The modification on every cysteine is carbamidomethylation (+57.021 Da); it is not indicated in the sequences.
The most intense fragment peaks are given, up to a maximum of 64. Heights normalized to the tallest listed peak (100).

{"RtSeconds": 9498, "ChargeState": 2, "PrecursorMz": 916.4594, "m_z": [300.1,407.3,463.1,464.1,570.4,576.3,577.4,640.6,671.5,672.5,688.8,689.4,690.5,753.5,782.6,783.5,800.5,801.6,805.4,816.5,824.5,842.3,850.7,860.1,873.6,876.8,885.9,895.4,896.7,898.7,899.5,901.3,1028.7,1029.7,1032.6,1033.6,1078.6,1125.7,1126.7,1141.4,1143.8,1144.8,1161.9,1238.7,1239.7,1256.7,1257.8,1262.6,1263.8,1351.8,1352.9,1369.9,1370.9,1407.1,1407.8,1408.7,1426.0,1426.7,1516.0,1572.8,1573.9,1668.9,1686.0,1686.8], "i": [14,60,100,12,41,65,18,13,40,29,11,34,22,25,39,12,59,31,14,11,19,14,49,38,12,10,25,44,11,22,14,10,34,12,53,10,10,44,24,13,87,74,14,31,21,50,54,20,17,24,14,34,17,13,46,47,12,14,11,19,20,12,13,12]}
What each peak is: 407.3 (y3), 570.4 (y4), 671.5 (y5), 800.5 (y6), 1028.7 (y8), 1143.8 (y9), 1256.7 (y10), 1369.9 (y11), 300.1 (b3), 463.1 (b4), 576.3 (b5), 689.4 (b6), 1032.6 (b9), 1262.6 (b11), 1572.8 (b13), 1686.0 (b14), 1351.8 (y11-H2O), 1407.8 (b12-H2O), 1408.7 (b12-NH3), 1668.9 (b14-NH3), 464.1 (b4 M+1), 577.4 (b5 M+1), 801.6 (y6 M+1), 1029.7 (y8 M+1), 1033.6 (b9 M+1), 1144.8 (y9 M+1), 1263.8 (b11 M+1), 1352.9 (y11-H2O M+1), 1370.9 (y11 M+1), 1573.9 (b13 M+1), 1686.8 (b14 M+1)
Matches: {"(+43.01)-AANYLLDDIETYFLK": 0.90}
Modified residues: carbamylation on the N-terminus
Chemical formula: C85H126N18O27
Theoretical neutral mass: 1830.9040 Da
Share of listed intensity explained: 61%
Bond coverage: 11 of 14
Species: Bacillus subtilis

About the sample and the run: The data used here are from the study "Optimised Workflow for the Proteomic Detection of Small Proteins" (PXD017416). The sample under study is from Bacillus subtilis subsp. subtilis str. 168. Sample details: strain: 168 trp+; material: cells; extract: Lys-C digest; method: LTQ Orbitrap Elite, CID. Fragmented by CID. Fragment masses are of low resolution, good to about 0.5 m/z.